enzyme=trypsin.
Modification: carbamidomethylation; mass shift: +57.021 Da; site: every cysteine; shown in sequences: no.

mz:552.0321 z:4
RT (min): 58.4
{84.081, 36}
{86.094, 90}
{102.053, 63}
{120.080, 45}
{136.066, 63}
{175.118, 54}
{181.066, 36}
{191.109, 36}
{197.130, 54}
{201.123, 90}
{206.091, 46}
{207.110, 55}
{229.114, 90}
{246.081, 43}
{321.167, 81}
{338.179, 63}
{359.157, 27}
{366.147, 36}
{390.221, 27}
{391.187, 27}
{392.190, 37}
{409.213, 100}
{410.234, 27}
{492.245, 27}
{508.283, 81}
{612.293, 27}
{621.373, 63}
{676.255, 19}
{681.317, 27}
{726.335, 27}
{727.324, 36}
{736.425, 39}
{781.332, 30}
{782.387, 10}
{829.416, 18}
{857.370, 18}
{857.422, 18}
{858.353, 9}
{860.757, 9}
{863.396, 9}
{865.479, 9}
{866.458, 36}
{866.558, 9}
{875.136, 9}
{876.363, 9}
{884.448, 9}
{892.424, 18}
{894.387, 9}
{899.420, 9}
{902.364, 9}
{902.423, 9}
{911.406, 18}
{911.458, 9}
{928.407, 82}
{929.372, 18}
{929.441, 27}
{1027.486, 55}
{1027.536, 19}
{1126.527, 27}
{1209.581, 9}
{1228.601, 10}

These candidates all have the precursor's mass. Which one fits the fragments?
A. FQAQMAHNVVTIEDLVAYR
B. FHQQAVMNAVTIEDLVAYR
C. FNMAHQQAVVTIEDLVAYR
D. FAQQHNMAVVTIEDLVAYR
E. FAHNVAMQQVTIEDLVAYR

The peptide is FAQQHNMAVVTIEDLVAYR (D). Matched b and y ions per candidate: 9 for A, 9 for B, 10 for C, 12 for D and 9 for E.

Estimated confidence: near certain
Ions assigned: y1 (175.118), y2 (338.179), y3 (409.213), y4 (508.283), y5 (621.373), y6 (736.425), b5 (612.293), b6 (726.335), b7 (857.370), b8 (928.407), b9 (1027.486), b10 (1126.527), y2-NH3 (321.167), y3-NH3 (392.190), y15-NH3^2 (857.422), b8-NH3 (911.406), b11-H2O (1209.581), int. VT (201.123), int. DL (229.114), immonium L/I (86.094), immonium E (102.053), immonium F (120.080)